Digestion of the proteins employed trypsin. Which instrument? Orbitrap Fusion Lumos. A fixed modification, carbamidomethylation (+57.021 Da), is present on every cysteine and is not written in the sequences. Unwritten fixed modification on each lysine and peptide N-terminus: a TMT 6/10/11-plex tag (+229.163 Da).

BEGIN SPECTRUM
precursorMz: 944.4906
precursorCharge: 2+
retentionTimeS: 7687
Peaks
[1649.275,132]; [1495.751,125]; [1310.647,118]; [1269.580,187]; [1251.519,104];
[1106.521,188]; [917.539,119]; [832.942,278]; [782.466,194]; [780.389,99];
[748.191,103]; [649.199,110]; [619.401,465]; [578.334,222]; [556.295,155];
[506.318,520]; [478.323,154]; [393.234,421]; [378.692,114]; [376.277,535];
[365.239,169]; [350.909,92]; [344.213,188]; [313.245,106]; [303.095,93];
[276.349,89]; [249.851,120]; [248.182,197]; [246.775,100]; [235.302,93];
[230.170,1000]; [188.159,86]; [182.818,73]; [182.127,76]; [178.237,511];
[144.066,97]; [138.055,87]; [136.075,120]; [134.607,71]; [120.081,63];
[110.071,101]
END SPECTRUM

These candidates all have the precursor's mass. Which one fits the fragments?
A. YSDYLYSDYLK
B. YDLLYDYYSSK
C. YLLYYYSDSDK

The peptide is YLLYYYSDSDK (C). Totals of matched b and y ions: 3 for A, 3 for B and 11 for C.

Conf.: confident
Peak labels: 230.170 = cleaved tag, 376.277 = y1, 506.318 = b2, 619.401 = b3, 393.234 = b1, 578.334 = y3, 782.466 = b4, 1106.521 = y7, 1269.580 = y8, 365.239 = a1, 478.323 = a2, 1495.751 = y10, 136.075 = imm. Y, 1310.647 = b8, 780.389 = y5